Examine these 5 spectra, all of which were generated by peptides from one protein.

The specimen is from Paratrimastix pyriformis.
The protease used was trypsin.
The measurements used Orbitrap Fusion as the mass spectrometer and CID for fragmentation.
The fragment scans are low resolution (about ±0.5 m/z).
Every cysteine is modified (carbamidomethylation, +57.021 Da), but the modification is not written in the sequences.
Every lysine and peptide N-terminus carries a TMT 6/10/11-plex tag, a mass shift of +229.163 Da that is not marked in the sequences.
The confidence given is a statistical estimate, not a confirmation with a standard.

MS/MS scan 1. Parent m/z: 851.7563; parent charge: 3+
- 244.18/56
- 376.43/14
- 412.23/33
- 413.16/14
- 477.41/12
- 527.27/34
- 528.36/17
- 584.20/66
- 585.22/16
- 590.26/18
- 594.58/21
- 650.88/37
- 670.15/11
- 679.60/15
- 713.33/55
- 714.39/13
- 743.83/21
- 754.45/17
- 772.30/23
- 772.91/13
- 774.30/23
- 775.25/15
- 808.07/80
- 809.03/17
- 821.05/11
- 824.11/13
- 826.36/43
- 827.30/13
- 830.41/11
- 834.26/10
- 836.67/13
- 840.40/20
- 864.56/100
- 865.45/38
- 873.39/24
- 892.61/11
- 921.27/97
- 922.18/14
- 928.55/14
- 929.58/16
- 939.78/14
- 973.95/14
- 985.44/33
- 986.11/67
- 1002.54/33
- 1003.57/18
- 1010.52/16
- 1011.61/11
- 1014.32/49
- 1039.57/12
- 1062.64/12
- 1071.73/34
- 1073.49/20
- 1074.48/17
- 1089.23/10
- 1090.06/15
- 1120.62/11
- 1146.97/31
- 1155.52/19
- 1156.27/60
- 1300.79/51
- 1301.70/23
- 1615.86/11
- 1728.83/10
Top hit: TEGGAEVEAGGLGEGALLEGDPAPQ
Confidence in the match: 99%
Labelled peaks: 244.18: y2; 412.23: y4; 527.27: y5; 584.20: y6; 585.22: y6 M+1; 650.88: b12(2+); 679.60: b13(2+); 713.33: y7; 714.39: y7 M+1; 743.83: b14(2+); 772.30: b15(2+); 774.30: b6; 775.25: b6 M+1; 808.07: b16(2+); 826.36: y8; 827.30: y8 M+1; 864.56: b17(2+); 873.39: b7; 921.27: b18(2+); 985.44: b19(2+); 1002.54: b8; 1003.57: b8 M+1; 1010.52: y10; 1011.61: y10 M+1; 1014.32: b20(2+); 1062.64: b21-H2O(2+); 1071.73: b21(2+); 1073.49: b9; 1155.52: b23(2+); 1300.79: b12; 1301.70: b12 M+1

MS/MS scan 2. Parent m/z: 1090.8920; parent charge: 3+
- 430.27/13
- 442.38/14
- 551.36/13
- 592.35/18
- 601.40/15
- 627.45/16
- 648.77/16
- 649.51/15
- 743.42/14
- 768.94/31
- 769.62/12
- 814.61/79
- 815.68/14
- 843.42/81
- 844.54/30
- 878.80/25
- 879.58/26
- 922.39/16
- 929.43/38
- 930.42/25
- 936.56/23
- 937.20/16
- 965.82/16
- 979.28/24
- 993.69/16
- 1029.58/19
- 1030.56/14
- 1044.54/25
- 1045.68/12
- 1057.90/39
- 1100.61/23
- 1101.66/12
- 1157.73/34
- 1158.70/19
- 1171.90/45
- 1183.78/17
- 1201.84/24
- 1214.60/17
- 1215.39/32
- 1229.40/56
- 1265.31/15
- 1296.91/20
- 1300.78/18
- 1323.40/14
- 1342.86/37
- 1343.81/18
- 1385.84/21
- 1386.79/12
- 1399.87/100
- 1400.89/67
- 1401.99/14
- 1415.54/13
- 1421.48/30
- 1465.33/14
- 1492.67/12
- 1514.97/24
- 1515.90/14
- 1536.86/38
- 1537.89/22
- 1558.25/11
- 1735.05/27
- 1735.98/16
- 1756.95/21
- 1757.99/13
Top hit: IVNATDWATLAEGYHGGQLDDAALEAALR
Confidence in the match: 99%
Labelled peaks: 430.27: y4; 442.38: b2; 627.45: b4; 743.42: y7; 768.94: y15(2+); 814.61: y8; 815.68: y8 M+1; 843.42: b6; 844.54: b6 M+1; 929.43: y9; 930.42: y9 M+1; 936.56: b15(2+); 979.28: y19(2+); 993.69: b17(2+); 1029.58: b7; 1030.56: b7 M+1; 1044.54: y10; 1045.68: y10 M+1; 1057.90: b18(2+); 1100.61: b8; 1101.66: b8 M+1; 1157.73: y11; 1158.70: y11 M+1; 1171.90: b20(2+); 1183.78: b9-H2O; 1201.84: b9; 1214.60: y23(2+); 1229.40: b21(2+); 1296.91: b10-H2O; 1342.86: y13; 1343.81: y13 M+1; 1385.84: b11; 1386.79: b11 M+1; 1399.87: y14; 1400.89: y14 M+1; 1415.54: y27(2+); 1421.48: b25(2+); 1492.67: b27(2+); 1514.97: b12; 1515.90: b12 M+1; 1536.86: y15; 1537.89: y15 M+1; 1735.05: b14; 1735.98: b14 M+1; 1756.95: y17; 1757.99: y17 M+1

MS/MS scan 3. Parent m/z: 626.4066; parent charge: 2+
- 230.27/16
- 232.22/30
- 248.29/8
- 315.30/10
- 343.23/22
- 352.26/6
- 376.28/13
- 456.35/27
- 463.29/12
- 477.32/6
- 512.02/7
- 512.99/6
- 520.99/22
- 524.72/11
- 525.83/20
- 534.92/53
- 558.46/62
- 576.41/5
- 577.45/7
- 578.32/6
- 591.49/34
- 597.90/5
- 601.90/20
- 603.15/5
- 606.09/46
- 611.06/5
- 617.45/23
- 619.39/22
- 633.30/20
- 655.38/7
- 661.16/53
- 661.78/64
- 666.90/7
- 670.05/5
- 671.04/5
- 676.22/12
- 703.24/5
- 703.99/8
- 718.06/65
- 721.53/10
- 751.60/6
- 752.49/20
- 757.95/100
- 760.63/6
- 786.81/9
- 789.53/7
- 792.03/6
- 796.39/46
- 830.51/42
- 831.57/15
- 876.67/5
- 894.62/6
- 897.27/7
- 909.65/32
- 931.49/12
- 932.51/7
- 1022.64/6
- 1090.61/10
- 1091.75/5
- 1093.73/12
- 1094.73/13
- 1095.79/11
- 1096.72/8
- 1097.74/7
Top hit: LLYGLSK
Confidence in the match: 99%
Labelled peaks: 315.30: a1; 343.23: b1; 376.28: y1; 456.35: b2; 463.29: y2; 576.41: y3; 591.49: a3; 617.45: prec-H2O(2+); 619.39: b3; 633.30: y4; 789.53: b5; 796.39: y5; 876.67: b6; 909.65: y6

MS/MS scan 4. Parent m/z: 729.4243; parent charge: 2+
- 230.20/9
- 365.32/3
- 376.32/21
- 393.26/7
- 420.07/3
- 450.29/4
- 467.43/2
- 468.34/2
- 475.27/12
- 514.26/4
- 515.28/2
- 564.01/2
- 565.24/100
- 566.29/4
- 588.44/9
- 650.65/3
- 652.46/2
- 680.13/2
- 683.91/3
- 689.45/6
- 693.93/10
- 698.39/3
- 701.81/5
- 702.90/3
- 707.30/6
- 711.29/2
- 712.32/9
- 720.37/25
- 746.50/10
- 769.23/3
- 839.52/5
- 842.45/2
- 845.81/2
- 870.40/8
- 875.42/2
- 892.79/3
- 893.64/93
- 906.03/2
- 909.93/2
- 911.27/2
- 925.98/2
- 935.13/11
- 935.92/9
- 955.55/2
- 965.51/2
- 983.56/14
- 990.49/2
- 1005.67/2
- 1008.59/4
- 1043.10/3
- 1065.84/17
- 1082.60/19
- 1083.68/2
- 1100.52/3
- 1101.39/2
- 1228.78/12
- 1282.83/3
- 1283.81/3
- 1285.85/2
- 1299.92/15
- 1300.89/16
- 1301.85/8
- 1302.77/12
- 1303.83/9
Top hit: YGDFGTLVK
Confidence in the match: 99%
Labelled peaks: 365.32: a1; 376.32: y1; 393.26: b1; 450.29: b2; 475.27: y2; 565.24: b3; 566.29: b3 M+1; 588.44: y3; 689.45: y4; 712.32: b4; 720.37: prec-H2O(2+); 746.50: y5; 769.23: b5; 870.40: b6; 893.64: y6; 965.51: b7-H2O; 983.56: b7; 990.49: y7-H2O; 1008.59: y7; 1082.60: b8; 1083.68: b8 M+1

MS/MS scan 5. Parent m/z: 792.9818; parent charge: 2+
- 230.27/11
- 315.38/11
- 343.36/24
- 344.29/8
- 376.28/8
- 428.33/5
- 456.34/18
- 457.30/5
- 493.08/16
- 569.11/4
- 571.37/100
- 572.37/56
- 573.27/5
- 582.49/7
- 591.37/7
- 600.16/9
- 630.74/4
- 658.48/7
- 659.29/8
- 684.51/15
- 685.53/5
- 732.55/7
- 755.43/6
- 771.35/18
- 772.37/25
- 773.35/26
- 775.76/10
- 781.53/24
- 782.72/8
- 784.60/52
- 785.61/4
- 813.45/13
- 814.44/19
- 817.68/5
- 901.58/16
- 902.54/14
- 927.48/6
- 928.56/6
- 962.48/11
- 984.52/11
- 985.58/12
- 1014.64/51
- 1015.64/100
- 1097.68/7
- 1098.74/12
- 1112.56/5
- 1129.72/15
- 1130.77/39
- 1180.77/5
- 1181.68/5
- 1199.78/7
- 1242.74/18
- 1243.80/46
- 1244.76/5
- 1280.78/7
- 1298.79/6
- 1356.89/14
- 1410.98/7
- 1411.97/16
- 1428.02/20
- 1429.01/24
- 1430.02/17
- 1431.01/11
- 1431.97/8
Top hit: LLDIENGLTVLR
Confidence in the match: 99%
Labelled peaks: 315.38: a1; 343.36: b1; 428.33: a2; 456.34: b2; 457.30: b2 M+1; 571.37: b3; 658.48: y6; 684.51: b4; 685.53: b4 M+1; 755.43: y7-NH3; 772.37: y7; 813.45: b5; 901.58: y8; 927.48: b6; 984.52: b7; 1014.64: y9; 1097.68: b8; 1112.56: y10-NH3; 1129.72: y10; 1180.77: b9-H2O; 1181.68: b9-NH3; 1242.74: y11; 1280.78: b10-NH3; 1410.98: b11

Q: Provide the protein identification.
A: Nuclear pore complex protein (PAPYR_2969, A0ABQ8UNH9).

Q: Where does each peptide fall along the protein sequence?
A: LLYGLSK (260-266), YGDFGTLVK (922-930), LLDIENGLTVLR (1057-1068), IVNATDWATLAEGYHGGQLDDAALEAALR (1219-1247), TEGGAEVEAGGLGEGALLEGDPAPQ (1369-1393).

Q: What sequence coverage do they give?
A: 82 of 1393 residues; coverage 6%.